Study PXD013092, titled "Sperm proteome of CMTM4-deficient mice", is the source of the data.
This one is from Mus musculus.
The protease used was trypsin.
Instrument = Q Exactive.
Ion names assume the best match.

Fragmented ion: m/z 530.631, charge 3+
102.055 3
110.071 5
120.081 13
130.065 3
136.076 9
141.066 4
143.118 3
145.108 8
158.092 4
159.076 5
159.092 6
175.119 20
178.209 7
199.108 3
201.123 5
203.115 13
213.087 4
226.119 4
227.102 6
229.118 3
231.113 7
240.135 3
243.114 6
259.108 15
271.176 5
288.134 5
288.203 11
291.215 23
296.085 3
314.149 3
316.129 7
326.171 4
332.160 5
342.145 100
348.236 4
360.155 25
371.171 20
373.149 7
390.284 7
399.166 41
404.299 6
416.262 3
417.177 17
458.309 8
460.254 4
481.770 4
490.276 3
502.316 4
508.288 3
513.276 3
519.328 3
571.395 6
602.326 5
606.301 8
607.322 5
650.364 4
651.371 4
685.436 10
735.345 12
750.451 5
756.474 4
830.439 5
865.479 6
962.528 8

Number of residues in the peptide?
A total of 13 residues.

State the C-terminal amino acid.
R (arginine).

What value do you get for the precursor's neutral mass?
Neutral mass: 1588.871 Da; formula: (m/z − 1.00728) × 3.

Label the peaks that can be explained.
102.055 imm. E, 145.108 tag ion, 158.092 y1-NH3, 175.119 y1, 271.176 y2-NH3, 288.203 y2, 458.309 b3, 571.395 b4, 606.301 y5, 685.436 b5, 735.345 y6, 756.474 b6

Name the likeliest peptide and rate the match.
[iTRAQ4plex]-SLLINAVEASC[Carbamidomethyl]IR
Certainty: high
Not ruled out: none in contention

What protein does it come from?
Pyrroline-5-carboxylate reductase 1, mitochondrial (Pycr1, Q922W5), residues 252 to 264; it is shared, with other genes numbering 1.

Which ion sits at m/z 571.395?
The ion b4 gives the peak at m/z 571.395; it corresponds to the first 4 residues (SLLI), charge 1+.

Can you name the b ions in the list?
b3, b4, b5 and b6.